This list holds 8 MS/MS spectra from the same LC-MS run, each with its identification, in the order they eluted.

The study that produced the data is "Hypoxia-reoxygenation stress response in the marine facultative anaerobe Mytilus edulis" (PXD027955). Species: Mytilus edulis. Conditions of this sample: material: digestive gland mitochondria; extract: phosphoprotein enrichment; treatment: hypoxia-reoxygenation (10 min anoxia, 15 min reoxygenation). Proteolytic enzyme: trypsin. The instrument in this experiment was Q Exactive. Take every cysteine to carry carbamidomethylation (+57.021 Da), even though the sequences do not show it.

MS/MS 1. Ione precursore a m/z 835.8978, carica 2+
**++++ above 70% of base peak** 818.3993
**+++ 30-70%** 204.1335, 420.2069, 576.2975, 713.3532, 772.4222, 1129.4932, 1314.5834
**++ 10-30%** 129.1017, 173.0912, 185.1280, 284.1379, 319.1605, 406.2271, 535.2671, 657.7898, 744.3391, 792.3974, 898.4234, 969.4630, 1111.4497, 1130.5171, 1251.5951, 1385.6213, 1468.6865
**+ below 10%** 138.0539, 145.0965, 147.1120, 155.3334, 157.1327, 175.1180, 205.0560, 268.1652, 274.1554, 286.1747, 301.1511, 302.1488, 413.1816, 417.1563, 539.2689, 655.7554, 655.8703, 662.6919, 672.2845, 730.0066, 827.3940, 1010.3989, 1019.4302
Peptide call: IATAGQCAGQHGVTN[Deamidated]GK, confident, 99%
Monoisotopic mass: 1669.7842 Da
Bonds covered: 12 of 16
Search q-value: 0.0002
Peak assignments: 129.1017 = y1-H2O | 145.0965 = int(AT-CO) | 147.1120 = y1 | 157.1327 = a2 | 173.0912 = int(AT) | 185.1280 = b2 | 204.1335 = y2 | 268.1652 = b3-H2O | 286.1747 = b3 | 301.1511 = y3-H2O | 319.1605 = y3 | 417.1563 = int(AGQC) | 420.2069 = y4 | 576.2975 = y6 | 657.7898 = y13++ | 713.3532 = y7 | 827.3940 = parent-NH3++ | 898.4234 = y9 | 969.4630 = y10 | 1129.4932 = y11 | 1251.5951 = b13 | 1314.5834 = y13 | 1385.6213 = y14

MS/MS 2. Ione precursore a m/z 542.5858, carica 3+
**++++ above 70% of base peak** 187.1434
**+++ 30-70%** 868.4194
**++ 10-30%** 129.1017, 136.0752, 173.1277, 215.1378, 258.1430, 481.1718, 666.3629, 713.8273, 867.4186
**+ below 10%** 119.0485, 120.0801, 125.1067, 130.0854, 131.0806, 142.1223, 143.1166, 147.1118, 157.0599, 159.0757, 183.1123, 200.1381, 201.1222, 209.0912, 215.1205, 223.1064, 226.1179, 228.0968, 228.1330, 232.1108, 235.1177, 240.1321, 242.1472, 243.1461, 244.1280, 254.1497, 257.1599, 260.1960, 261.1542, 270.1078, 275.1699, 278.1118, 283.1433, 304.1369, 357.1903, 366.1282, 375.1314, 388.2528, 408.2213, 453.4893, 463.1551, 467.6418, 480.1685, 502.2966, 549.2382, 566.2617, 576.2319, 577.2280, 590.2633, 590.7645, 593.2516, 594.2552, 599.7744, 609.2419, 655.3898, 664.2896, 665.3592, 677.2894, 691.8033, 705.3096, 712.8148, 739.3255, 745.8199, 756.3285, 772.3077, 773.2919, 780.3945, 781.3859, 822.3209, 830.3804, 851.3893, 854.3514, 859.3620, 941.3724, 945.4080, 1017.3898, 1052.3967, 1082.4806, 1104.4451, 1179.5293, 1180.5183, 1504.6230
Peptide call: LSASSPHDCVYFNK picked at isotope +1, confident, 99%
Monoisotopic mass: 1623.7351 Da
Bonds covered: 9 of 13
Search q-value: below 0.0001
Peak assignments: 120.0801 = imm F | 129.1017 = y1-H2O | 130.0854 = y1-NH3 | 131.0806 = y2++ | 136.0752 = imm Y | 147.1118 = y1 | 173.1277 = a2 | 183.1123 = b2-H2O | 201.1222 = b2 | 243.1461 = y2-H2O | 244.1280 = y2-NH3 | 254.1497 = b3-H2O | 261.1542 = y2 | 375.1314 = int(DCV) | 408.2213 = y3 | 590.2633 = y9++ | 590.7645 = y9++ iso1 | 609.2419 = int(PHDCV) | 677.2894 = y11++ | 712.8148 = y12++ | 756.3285 = y13++ | 772.3077 = int(PHDCVY) | 830.3804 = y6 | 945.4080 = y7

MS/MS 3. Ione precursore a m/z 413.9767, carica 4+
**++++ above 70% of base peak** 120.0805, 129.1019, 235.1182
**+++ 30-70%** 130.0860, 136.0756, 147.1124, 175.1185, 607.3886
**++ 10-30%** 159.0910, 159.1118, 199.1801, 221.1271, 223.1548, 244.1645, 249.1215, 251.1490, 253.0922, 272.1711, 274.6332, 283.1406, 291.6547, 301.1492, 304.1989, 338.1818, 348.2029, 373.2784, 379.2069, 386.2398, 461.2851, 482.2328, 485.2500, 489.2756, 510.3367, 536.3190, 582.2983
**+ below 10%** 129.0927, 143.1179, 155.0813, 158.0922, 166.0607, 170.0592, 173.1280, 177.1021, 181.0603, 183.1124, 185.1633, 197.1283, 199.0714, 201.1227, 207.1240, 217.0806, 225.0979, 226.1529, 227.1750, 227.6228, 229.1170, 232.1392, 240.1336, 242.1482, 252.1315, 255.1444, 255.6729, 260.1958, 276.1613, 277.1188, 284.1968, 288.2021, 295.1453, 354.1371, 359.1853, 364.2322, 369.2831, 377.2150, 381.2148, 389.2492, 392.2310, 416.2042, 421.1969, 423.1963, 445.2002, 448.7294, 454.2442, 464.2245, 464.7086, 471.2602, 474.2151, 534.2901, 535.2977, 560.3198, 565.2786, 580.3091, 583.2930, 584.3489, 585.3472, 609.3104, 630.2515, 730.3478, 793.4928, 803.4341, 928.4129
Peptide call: TKDHTFESVPHLIK picked at isotope +1, confident, 99%
Monoisotopic mass: 1650.8730 Da
Bonds covered: 9 of 13
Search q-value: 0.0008
Peak assignments: 120.0805 = imm F | 129.1019 = y1-H2O | 130.0860 = y1-NH3 | 147.1124 = y1 | 255.6729 = y4++ | 260.1958 = y2 | 283.1406 = b5-H2O++ | 304.1989 = y5++ | 348.2029 = int(PHL) | 354.1371 = int(DHT) | 364.2322 = int(HLI) | 373.2784 = y3 | 421.1969 = b7-H2O++ | 461.2851 = int(PHLI) | 464.2245 = b4-H2O | 464.7086 = b8-H2O++ | 482.2328 = b4 | 510.3367 = y4 | 535.2977 = y9++ | 607.3886 = y5 | 730.3478 = b6 | 793.4928 = y7 | 928.4129 = b8-H2O

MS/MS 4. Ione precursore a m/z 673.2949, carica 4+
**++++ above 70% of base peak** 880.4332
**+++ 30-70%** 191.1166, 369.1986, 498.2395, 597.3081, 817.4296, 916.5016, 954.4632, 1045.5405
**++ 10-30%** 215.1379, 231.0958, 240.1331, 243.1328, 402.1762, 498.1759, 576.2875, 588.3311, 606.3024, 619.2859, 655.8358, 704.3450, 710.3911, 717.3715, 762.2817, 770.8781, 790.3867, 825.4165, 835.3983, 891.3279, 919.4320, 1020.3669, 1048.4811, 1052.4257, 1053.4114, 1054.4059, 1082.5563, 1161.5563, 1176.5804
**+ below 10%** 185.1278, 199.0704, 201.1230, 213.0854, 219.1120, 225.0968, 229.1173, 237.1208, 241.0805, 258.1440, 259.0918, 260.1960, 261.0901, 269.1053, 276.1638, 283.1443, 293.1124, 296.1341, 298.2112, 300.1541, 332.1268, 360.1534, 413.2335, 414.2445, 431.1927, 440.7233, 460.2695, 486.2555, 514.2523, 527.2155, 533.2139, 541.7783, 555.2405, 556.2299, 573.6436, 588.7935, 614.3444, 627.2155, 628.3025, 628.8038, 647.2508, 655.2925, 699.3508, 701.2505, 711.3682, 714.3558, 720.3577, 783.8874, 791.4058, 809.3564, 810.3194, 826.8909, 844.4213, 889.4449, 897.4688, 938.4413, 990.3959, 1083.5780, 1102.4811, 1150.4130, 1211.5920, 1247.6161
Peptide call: TYHMNDEEETEVEKEDIVEGHR picked at isotope +1, confident, 99%
Monoisotopic mass: 2688.1610 Da
Bonds covered: 17 of 21
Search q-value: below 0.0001
Peak assignments: 237.1208 = a2 | 369.1986 = y3 | 402.1762 = b3 | 486.2555 = int(EVEK) | 498.1759 = int(HMND) | 498.2395 = y4 | 514.2523 = y13+++ | 533.2139 = b4 | 541.7783 = y9++ | 597.3081 = y5 | 606.3024 = y10++ | 647.2508 = b5 | 655.8358 = y11++ | 710.3911 = y6 | 720.3577 = y12++ | 762.2817 = b6 | 770.8781 = y13++ | 825.4165 = y7 | 826.8909 = y14-NH3++ | 835.3983 = y14++ | 891.3279 = b7 | 954.4632 = y8 | 990.3959 = b16++ | 1020.3669 = b8 | 1082.5563 = y9 | 1211.5920 = y10

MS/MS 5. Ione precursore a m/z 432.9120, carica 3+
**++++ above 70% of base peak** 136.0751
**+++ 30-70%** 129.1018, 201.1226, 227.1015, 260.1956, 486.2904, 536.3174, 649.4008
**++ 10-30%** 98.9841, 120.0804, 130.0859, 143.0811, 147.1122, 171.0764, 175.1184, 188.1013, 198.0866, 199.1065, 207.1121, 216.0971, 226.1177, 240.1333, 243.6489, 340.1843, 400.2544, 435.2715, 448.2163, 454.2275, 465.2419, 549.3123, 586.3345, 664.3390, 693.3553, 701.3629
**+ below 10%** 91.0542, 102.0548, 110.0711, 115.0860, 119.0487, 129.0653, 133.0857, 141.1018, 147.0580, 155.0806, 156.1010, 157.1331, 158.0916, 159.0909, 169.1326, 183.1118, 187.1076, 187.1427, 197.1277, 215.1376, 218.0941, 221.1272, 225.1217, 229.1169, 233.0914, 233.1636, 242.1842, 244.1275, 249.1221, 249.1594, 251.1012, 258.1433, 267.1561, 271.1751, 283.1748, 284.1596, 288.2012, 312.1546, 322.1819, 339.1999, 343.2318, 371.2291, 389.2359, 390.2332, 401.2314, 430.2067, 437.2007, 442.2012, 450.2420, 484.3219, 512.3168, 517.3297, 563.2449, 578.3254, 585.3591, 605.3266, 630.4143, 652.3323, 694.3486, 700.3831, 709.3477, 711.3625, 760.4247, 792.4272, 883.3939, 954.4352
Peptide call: EKPQIDVPELK picked at isotope +1, confident, 99%
Monoisotopic mass: 1294.7133 Da
Bonds covered: 7 of 10
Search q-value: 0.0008
Peak assignments: 102.0548 = a1 | 129.1018 = y1-H2O | 130.0859 = y1-NH3 | 147.1122 = y1 | 240.1333 = b2-H2O | 242.1842 = y2-H2O | 243.6489 = y4++ | 258.1433 = b2 | 260.1956 = y2 | 371.2291 = y3-H2O | 389.2359 = y3 | 465.2419 = b4-H2O | 486.2904 = y4 | 578.3254 = b5-H2O | 585.3591 = y5 | 693.3553 = b6-H2O | 700.3831 = y6 | 711.3625 = b6 | 792.4272 = b7-H2O

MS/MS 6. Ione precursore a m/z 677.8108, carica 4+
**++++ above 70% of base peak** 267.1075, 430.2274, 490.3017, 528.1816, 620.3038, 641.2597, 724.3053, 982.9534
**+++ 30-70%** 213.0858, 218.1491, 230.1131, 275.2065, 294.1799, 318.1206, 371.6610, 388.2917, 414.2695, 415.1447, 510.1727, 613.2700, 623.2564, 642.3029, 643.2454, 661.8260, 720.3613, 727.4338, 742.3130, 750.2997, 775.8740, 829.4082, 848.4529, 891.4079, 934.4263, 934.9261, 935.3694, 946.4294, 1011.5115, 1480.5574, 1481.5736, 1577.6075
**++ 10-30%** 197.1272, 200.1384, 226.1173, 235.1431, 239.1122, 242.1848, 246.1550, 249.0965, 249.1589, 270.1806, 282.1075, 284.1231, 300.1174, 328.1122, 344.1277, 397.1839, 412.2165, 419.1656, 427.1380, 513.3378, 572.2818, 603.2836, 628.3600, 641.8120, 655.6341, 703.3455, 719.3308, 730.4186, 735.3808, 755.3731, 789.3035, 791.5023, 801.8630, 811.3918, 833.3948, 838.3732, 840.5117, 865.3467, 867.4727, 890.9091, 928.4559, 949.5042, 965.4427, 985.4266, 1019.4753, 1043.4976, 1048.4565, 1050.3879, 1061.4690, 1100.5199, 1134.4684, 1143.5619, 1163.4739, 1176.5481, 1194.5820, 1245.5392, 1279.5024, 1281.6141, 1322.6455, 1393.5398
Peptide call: HECTLTPSDDLDFRPSDCGDLKK picked at isotope +2, confident, 99%
Monoisotopic mass: 2705.2061 Da
Bonds covered: 15 of 22
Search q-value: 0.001
Peak assignments: 239.1122 = a2 | 249.0965 = b2-H2O | 267.1075 = b2 | 275.2065 = y2 | 282.1075 = int(PSD-H2O) | 300.1174 = int(PSD) | 371.6610 = b6++ | 388.2917 = y3 | 415.1447 = int(PSDD) | 427.1380 = b3 | 510.1727 = b4-H2O | 528.1816 = b4 | 613.2700 = a5 | 623.2564 = b5-H2O | 641.2597 = b5 | 655.6341 = y17+++ | 661.8260 = y11++ | 703.3455 = y6-NH3 | 719.3308 = y12++ | 720.3613 = y6 | 724.3053 = b6-H2O | 742.3130 = b6 | 775.8740 = y13++ | 833.3948 = y14++ | 890.9091 = y15++ | 891.4079 = y15++ iso1 | 934.4263 = y16++ | 934.9261 = y16++ iso1 | 982.9534 = y17++ | 1019.4753 = y9 | 1322.6455 = y11

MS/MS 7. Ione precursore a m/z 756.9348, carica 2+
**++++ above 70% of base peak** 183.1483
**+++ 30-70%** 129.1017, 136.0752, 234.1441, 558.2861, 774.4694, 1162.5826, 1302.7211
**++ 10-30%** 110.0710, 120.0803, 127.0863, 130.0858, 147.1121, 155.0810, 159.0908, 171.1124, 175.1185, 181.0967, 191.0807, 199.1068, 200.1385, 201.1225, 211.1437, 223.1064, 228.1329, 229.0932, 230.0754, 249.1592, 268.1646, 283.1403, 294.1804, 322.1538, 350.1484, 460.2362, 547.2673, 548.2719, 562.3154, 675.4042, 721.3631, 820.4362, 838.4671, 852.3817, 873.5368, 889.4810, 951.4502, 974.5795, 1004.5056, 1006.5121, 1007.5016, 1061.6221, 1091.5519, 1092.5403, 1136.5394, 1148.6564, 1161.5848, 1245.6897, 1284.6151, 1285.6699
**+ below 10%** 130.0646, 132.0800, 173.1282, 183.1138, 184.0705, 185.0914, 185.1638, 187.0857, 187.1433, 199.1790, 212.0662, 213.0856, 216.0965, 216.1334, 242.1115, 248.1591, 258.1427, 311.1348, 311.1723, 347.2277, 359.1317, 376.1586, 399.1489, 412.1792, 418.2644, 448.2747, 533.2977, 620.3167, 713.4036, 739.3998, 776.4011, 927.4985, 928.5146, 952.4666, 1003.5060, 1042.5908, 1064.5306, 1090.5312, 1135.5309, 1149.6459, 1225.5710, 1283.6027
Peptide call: PIGPSSTVVLNTLSK, confident, 99%
Monoisotopic mass: 1511.8559 Da
Bonds covered: 13 of 14
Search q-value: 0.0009
Peak assignments: 129.1017 = y1-H2O | 130.0858 = y1-NH3 | 147.1121 = y1 | 183.1483 = a2 | 211.1437 = b2 | 216.1334 = y2-H2O | 234.1441 = y2 | 242.1115 = int(GPS) | 268.1646 = b3 | 347.2277 = y3 | 448.2747 = y4 | 562.3154 = y5 | 675.4042 = y6 | 739.3998 = b8 | 774.4694 = y7 | 838.4671 = b9 | 873.5368 = y8 | 974.5795 = y9 | 1061.6221 = y10 | 1148.6564 = y11 | 1245.6897 = y12 | 1302.7211 = y13

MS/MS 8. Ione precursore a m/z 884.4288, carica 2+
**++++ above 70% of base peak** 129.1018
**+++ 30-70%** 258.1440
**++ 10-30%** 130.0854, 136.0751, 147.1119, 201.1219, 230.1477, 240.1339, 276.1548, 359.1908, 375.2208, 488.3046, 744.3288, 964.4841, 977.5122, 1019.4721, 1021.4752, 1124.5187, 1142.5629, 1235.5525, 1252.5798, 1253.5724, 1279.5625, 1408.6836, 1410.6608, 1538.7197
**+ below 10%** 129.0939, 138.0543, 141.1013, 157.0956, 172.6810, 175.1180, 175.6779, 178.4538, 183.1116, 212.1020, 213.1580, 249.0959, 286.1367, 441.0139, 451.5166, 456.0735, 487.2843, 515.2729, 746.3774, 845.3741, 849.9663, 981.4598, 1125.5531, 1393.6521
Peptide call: TKEGVQCAFEELVEK picked at isotope +1, probable, 90%
Monoisotopic mass: 1765.8557 Da
Bonds covered: 10 of 14
Peak assignments: 129.1018 = y1-H2O | 130.0854 = y1-NH3 | 147.1119 = y1 | 230.1477 = b2 | 258.1440 = y2-H2O | 276.1548 = y2 | 286.1367 = int(EGV) | 359.1908 = b3 | 375.2208 = y3 | 487.2843 = a5 | 488.3046 = y4 | 515.2729 = b5 | 746.3774 = y6 | 964.4841 = y8 | 1021.4752 = b9 | 1124.5187 = y9 | 1235.5525 = y10-NH3 | 1252.5798 = y10 | 1253.5724 = y10 iso1 | 1279.5625 = b11 | 1408.6836 = y12